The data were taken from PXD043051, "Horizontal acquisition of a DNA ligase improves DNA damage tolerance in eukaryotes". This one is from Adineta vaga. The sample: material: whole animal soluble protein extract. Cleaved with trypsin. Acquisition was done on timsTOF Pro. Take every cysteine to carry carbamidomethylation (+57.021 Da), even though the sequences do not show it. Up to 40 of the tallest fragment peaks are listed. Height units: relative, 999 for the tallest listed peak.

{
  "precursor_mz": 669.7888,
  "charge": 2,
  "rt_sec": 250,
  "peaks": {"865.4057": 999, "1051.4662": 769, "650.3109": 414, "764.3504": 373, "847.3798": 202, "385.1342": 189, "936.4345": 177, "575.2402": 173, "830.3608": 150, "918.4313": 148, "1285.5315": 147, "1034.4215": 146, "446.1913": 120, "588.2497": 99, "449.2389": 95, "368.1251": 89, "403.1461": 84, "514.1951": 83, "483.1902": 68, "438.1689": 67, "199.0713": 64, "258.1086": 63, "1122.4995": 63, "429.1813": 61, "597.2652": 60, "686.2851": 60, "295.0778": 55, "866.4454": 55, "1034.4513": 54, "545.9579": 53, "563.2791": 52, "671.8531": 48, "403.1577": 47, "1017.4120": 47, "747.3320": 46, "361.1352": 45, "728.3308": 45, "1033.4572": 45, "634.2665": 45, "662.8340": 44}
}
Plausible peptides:
* (ac)-SSADATNSNNTSK (0.99)
Molecular formula: C50H83N17O26 | Cleavages seen: 8 of 12
Fragment matches: y8 = 865.4057 | y10 = 1051.4662 | y6 = 650.3109 | y7 = 764.3504 | y8-H2O = 847.3798 | b4-H2O = 385.1342 | y9 = 936.4345 | b6 = 575.2402 | y9-H2O = 918.4313 | y4 = 449.2389 | b4 = 403.1461 | b2-H2O = 199.0713 | int. ADA = 258.1086 | y11 = 1122.4995 | y10-NH3 = 1034.4513 | y5 = 563.2791 | y7-NH3 = 747.3320 | y10-H2O = 1033.4572